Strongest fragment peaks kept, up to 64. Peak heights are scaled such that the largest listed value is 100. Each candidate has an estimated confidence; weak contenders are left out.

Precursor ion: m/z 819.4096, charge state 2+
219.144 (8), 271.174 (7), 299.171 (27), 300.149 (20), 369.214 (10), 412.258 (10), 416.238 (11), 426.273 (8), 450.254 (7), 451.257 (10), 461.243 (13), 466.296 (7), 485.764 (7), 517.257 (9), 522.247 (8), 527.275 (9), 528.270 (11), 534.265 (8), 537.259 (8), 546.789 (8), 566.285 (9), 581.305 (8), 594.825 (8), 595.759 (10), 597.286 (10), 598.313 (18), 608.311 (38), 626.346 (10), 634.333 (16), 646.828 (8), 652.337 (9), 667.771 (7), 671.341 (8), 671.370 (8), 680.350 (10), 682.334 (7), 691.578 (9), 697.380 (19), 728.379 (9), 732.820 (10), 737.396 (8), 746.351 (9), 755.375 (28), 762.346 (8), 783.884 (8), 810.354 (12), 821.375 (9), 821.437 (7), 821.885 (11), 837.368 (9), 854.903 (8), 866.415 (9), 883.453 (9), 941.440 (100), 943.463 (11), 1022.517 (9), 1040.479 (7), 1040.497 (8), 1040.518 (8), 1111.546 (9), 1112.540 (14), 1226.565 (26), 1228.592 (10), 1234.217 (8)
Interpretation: ANLLDAVGEFGTFQR, probability 0.99
Elemental formula: C73H112N20O23 | Calculated mass: 1636.8209 Da | Precursor mass error: -9.9 ppm | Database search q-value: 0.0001
Explained peaks:
- 450.254: y3
- 608.311: y5
- 755.375: y6
- 941.440: y8
- 1040.518: y9
- 1111.546: y10
- 1226.565: y11
- 783.884: y14++
- 299.171: b3
- 412.258: b4
- 527.275: b5
- 598.313: b6
- 697.380: b7
- 883.453: b9
- 534.265: y4-NH3
- 1022.517: y9-H2O
- 680.350: b7-NH3
- 737.396: b8-NH3
- 866.415: b9-NH3
- 271.174: a3

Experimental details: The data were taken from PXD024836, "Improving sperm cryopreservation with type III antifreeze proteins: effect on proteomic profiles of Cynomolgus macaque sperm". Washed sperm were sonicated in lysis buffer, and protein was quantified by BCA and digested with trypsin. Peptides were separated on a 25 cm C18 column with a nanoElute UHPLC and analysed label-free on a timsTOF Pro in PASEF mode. Protease: trypsin. Spectra were acquired on timsTOF Pro.